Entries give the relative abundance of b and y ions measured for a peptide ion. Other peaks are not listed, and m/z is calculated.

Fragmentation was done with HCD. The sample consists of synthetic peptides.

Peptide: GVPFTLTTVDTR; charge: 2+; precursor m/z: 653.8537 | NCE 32
157.097   47 "b2+"
175.119   57 "y1+"
254.150   38 "b3+"
276.167   642 "y2+"
391.194   77 "y3+"
401.218   14 "b4+"
490.262   74 "y4+"
502.266   16 "b5+"
575.809   374 "y10++"
591.310   263 "y5+"
625.343   30 "y11++"
692.357   672 "y6+"
805.441   411 "y7+"
906.489   999 "y8+"
1053.557   323 "y9+"
1150.610   196 "y10+"

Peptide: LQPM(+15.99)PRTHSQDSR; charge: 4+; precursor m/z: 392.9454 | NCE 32
175.119   54 "y1+"
242.150   115 "b2+"
262.151   897 "y2+"
361.848   14 "y9+++"
365.167   14 "y6++"
377.178   90 "y3+"
410.860   14 "y10+++"
443.211   202 "y11+++"
493.742   24 "y8++"
505.237   51 "y4+"
542.268   999 "y9++"
592.269   196 "y5+"
615.786   193 "y10++"
729.327   28 "y6+"
830.375   40 "y7+"

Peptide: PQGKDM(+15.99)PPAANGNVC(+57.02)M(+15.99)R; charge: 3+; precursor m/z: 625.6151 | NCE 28
175.119   111 "y1+"
226.119   449 "b2+"
283.140   75 "b3+"
322.154   72 "y2+"
337.152   117 "b6++"
376.663   85 "y6++"
385.679   443 "b7++"
433.684   116 "y7++"
434.205   188 "b8++"
469.724   703 "b9++"
482.185   461 "y3+"
505.242   652 "b10++"
553.247   259 "y10++"
562.264   282 "b11++"
581.253   333 "y4+"
590.774   88 "b12++"
601.774   999 "y11++"
647.796   140 "b13++"
673.297   362 "b6+"
675.292   152 "y12++"
695.296   249 "y5+"
697.330   160 "b14++"
752.318   746 "y6+"
777.345   88 "b15++"
825.363   558 "y15++"
866.361   893 "y7+"
889.393   271 "y16++"
937.398   698 "y8+"
1008.435   227 "y9+"
1009.477   217 "b10+"
1105.488   204 "y10+"

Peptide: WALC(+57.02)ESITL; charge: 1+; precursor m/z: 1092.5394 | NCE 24
258.124   28 "b2+"
371.208   49 "b3+"
531.238   152 "b4+"
562.308   23 "y5+"
660.281   349 "b5+"
722.339   189 "y6+"
747.313   434 "b6+"
835.423   175 "y7+"
860.397   999 "b7+"
961.445   452 "b8+"

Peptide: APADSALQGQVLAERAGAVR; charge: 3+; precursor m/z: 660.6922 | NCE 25
169.097   346 "b2+"
175.119   154 "y1+"
240.134   142 "b3+"
355.161   178 "b4+"
442.193   70 "b5+"
513.230   89 "b6+"
521.312   50 "y10++"
585.341   44 "y11++"
613.852   370 "y12++"
626.314   94 "b7+"
677.881   401 "y13++"
734.423   458 "y14++"
754.373   82 "b8+"
769.942   283 "y15++"
811.394   52 "b9+"
813.458   417 "y16++"
870.971   482 "y17++"
906.490   999 "y18++"

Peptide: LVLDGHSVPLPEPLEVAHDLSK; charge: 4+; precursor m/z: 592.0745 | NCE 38
147.113   265 "y1+"
213.160   620 "b2+"
234.145   143 "y2+"
300.159   78 "y8+++"
300.161   78 "y5++"
347.229   210 "y3+"
462.256   219 "y4+"
506.277   142 "y9++"
554.803   999 "y10++"
599.315   361 "y5+"
635.347   82 "b18+++"
635.351   82 "b6+"
667.851   183 "y12++"
670.352   516 "y6+"
722.383   195 "b7+"
769.420   407 "y7+"
821.452   331 "b8+"
822.454   177 "y15++"
898.463   543 "y8+"
918.504   184 "b9+"
1011.547   315 "y9+"
1108.600   838 "y10+"
1334.695   197 "y12+"

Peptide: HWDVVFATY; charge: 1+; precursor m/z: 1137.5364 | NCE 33
324.146   821 "b2+"
439.172   866 "b3+"
538.241   999 "b4+"
637.309   541 "b5+"
784.378   230 "b6+"
855.415   188 "b7+"

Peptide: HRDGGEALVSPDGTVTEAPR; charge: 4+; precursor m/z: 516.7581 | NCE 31
156.077   48 "b4+++"
175.119   90 "y1+"
272.172   90 "y2+"
287.153   53 "y5++"
326.644   66 "b6++"
336.687   21 "y6++"
343.209   249 "y3+"
362.162   251 "b7++"
412.199   22 "b12+++"
418.704   381 "b8++"
468.238   225 "b9++"
472.251   340 "y4+"
511.754   301 "b10++"
573.299   999 "y5+"
617.794   131 "b12++"
646.305   156 "b13++"
652.280   52 "b6+"
672.367   197 "y6+"
696.829   105 "b14++"
723.317   161 "b7+"
773.415   22 "y7+"
830.437   49 "y8+"
836.401   192 "b8+"
935.469   207 "b9+"
945.464   25 "y9+"
1022.501   131 "b10+"